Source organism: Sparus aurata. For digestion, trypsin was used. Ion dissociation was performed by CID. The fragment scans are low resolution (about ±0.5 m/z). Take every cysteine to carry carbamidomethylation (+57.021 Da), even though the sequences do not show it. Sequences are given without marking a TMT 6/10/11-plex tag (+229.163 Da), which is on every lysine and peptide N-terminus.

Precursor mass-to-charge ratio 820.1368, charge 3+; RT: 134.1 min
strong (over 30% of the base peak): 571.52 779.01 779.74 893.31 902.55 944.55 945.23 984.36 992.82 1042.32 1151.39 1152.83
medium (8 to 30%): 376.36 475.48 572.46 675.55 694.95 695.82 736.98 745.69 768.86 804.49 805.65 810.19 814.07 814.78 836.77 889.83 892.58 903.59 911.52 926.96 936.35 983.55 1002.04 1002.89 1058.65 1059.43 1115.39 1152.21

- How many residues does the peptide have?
  Residues: 15.

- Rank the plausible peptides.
  LIDSEDKETFFSIVK (confidence 0.99)

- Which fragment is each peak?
  376.36  y1
475.48  y2
675.55  y4
779.01  y9++
836.77  y10++
944.55  y12++
1002.04  y13++
1058.65  y14++
571.52  b3
902.55  b6
694.95  b8++
745.69  b9++
936.35  b12++
992.82  b13++
1042.32  b14++
805.65  y5-NH3
810.19  b10-H2O++
572.46  b3 isotope
903.59  b6 isotope

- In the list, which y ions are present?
  y1, y2, y4, y9, y10, y12, y13 and y14.

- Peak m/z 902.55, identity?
  m/z: 902.55 | Ion: b6 | Description: the first 6 residues (LIDSED), charge 1+

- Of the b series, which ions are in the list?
  b3, b6, b8, b9, b12, b13 and b14.

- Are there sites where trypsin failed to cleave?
  Yes, 1; the enzyme did not cut after K7.